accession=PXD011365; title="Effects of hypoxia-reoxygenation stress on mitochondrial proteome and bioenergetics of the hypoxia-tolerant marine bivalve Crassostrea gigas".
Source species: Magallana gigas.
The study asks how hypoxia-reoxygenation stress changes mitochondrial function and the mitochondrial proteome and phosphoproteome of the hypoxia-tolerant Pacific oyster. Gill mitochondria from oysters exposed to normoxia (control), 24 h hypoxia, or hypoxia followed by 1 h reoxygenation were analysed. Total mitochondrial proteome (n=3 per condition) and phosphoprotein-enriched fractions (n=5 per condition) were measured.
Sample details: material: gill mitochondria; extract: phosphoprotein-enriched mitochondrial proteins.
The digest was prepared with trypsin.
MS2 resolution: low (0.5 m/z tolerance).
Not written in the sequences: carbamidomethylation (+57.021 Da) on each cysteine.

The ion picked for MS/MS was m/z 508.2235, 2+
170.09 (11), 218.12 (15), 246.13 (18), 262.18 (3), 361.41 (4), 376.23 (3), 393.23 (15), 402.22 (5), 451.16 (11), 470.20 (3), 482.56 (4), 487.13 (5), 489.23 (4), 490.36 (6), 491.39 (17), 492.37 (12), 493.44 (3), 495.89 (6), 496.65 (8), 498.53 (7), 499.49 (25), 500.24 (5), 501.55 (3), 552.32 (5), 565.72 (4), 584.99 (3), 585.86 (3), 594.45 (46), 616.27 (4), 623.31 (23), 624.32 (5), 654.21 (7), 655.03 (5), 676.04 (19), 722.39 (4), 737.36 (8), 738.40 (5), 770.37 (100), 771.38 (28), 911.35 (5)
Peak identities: y2 +DK at 262.18, y5 +MMV at 623.31, y6 +F at 770.37, y7++ +M at 451.16, b2 +NM at 246.13, b3 +F at 393.23, b3-NH3 at 376.23, b6-NH3 at 737.36, a2 at 218.12, precursor-H2O++ at 499.49, y5 M+1 at 624.32, b6-NH3 M+1 at 738.40, y6 M+1 at 771.38
First choice: NMFMMVDK
Certainty: almost certain
Formula: C43H70N10O12S3
Monoisotopic mass: 1014.4337 Da
Precursor mass error: -1.2 ppm
Matched intensity: 56%